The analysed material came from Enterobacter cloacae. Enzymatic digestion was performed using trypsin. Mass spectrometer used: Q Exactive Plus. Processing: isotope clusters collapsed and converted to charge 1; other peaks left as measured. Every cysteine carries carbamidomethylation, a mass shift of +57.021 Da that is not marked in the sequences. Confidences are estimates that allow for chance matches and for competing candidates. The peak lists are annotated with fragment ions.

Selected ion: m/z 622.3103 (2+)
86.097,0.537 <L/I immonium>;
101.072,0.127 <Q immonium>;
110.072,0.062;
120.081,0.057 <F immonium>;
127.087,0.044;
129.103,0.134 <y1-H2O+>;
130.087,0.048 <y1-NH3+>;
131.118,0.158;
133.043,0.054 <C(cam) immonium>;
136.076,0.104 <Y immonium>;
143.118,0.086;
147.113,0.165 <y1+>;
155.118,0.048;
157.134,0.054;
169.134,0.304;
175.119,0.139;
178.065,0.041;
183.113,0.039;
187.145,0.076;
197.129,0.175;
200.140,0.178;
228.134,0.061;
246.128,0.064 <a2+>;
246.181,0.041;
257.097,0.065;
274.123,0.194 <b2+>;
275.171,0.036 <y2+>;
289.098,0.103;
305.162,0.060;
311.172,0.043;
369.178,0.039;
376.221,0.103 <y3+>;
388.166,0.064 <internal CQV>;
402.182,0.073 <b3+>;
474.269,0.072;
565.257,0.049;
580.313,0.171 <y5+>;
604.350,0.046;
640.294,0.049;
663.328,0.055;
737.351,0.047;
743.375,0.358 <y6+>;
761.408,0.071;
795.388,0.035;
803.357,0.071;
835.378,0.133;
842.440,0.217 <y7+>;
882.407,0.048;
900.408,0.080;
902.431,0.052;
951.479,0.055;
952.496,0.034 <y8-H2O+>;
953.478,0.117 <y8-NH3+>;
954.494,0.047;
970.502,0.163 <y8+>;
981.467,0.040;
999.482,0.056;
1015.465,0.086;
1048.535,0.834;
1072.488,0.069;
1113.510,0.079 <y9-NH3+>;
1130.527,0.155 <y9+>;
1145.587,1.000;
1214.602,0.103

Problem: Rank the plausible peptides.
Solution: ICQVYGFTQK
Assignment confidence: 0.99

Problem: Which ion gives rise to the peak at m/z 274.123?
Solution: The annotation at m/z 274.123 is b2+, which stands for the first 2 residues (IC), charge 1+.

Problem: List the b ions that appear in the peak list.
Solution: b2 and b3.

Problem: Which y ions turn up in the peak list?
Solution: y1, y2, y3, y5, y6, y7, y8 and y9.